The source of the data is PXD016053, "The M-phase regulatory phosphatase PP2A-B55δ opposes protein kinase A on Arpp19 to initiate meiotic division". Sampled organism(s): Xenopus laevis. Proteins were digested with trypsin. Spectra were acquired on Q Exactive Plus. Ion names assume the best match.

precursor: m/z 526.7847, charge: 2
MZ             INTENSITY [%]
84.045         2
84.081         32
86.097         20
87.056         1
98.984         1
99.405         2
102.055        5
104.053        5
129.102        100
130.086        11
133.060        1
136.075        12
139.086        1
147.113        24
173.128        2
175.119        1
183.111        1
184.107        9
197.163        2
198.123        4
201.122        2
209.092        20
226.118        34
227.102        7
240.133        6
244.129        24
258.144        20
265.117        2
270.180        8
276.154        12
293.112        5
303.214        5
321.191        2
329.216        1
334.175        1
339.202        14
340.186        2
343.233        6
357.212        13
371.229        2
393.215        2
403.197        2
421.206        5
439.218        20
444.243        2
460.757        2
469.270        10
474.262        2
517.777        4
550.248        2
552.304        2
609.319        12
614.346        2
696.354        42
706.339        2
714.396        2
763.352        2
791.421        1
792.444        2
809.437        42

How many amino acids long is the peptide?
Peptide length = 9 residues.

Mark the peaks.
{"imm E-H2O": 84.05, "imm K-NH3": 84.08, "imm L/I": 86.10, "imm E": 102.06, "y1-H2O": 129.10, "y1-NH3": 130.09, "imm Y": 136.08, "y1": 147.11, "internal LS-CO": 173.13, "internal LS-H2O": 183.11, "internal LS": 201.12, "b2-H2O": 226.12, "b2-NH3": 227.10, "b2": 244.13, "y2-H2O": 258.14, "internal YE-CO": 265.12, "y2": 276.15, "internal YE": 293.11, "a3": 329.22, "internal GIY": 334.18, "b3-H2O": 339.20, "b3-NH3": 340.19, "b3": 357.21, "internal LSGI": 371.23, "y3-H2O": 421.21, "y3": 439.22, "b4": 444.24, "y8-NH3++": 460.76, "y8++": 469.27, "precursor-H2O++": 517.78, "y4": 552.30, "y5": 609.32, "b6": 614.35, "y6": 696.35, "y7-H2O": 791.42, "y7": 809.44}

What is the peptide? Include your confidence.
DKLSGIYEK 99%